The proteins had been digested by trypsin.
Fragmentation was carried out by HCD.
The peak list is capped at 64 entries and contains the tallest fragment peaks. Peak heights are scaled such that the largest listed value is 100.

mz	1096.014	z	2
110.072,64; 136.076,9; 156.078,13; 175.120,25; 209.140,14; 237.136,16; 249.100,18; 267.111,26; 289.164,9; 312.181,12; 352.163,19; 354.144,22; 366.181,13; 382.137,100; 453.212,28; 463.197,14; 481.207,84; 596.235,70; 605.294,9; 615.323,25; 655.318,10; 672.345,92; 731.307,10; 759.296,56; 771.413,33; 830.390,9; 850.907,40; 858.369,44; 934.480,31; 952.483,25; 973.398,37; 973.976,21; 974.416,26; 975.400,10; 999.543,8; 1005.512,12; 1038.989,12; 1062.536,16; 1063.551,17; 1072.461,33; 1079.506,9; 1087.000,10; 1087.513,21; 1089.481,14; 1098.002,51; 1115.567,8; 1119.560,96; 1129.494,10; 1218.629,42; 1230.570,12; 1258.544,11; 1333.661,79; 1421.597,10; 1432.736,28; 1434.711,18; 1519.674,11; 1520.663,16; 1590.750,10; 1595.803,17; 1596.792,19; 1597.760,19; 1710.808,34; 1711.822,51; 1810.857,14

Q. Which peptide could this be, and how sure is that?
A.
1. N[Deamidated]EHVDYVDVGGAYVGPTQNR (99%)

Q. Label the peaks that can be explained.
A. 175.120 y1, 289.164 y2, 615.323 y5, 672.345 y6, 771.413 y7, 934.480 y8, 1005.512 y9, 1062.536 y10, 1119.560 y11, 1218.629 y12, 1333.661 y13, 1432.736 y14, 1595.803 y15, 1710.808 y16, 973.976 y18++, 382.137 b3, 481.207 b4, 596.235 b5, 759.296 b6, 858.369 b7, 973.398 b8, 1072.461 b9, 1129.494 b10, 1519.674 b14, 655.318 y6-NH3, 463.197 b4-H2O, 354.144 a3, 453.212 a4, 731.307 a6, 1087.000 parent-H2O++, 1087.513 parent-NH3++, 209.140 internal-HV-CO, 237.136 internal-HV, 249.100 internal-EH-H2O, 267.111 internal-EH, 352.163 internal-HVD, 366.181 internal-EHV, 110.072 immonium H, 136.076 immonium Y, 1711.822 y16 13C

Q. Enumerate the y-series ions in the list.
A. y1, y2, y5, y6, y7, y8, y9, y10, y11, y12, y13, y14, y15, y16 and y18.

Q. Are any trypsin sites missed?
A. No, none.